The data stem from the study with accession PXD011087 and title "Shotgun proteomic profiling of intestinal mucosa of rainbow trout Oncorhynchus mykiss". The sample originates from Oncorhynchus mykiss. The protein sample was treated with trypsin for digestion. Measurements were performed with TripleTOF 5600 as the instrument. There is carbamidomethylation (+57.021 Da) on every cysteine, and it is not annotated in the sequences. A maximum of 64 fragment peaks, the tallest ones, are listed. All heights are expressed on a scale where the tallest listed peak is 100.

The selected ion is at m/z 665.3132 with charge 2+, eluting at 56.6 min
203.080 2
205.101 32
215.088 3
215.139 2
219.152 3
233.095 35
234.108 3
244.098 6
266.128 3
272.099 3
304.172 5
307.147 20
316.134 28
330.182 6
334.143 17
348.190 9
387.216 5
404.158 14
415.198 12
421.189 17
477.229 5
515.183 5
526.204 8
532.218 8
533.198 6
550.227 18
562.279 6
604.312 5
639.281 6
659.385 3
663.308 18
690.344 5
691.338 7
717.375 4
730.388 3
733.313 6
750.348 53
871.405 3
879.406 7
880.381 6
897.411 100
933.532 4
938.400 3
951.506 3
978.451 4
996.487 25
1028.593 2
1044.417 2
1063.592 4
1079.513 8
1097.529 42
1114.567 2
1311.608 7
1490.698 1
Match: TMTVFSLENCK
Estimated probability: 99%
Precursor mass error: +1.0 ppm | Matched intensity: 81% | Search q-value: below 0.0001 | Observed mass: 1328.612 Da
Ions assigned:
  307.147 y2
  421.189 y3
  550.227 y4
  663.308 y5
  750.348 y6
  897.411 y7
  996.487 y8
  1097.529 y9
  233.095 b2
  334.143 b3
  404.158 y3-NH3
  532.218 y4-H2O
  533.198 y4-NH3
  733.313 y6-NH3
  879.406 y7-H2O
  880.381 y7-NH3
  1079.513 y9-H2O
  215.088 b2-H2O
  316.134 b3-H2O
  415.198 b4-H2O
  562.279 b5-H2O
  205.101 a2
  330.182 int TVF-H2O
  348.190 int TVF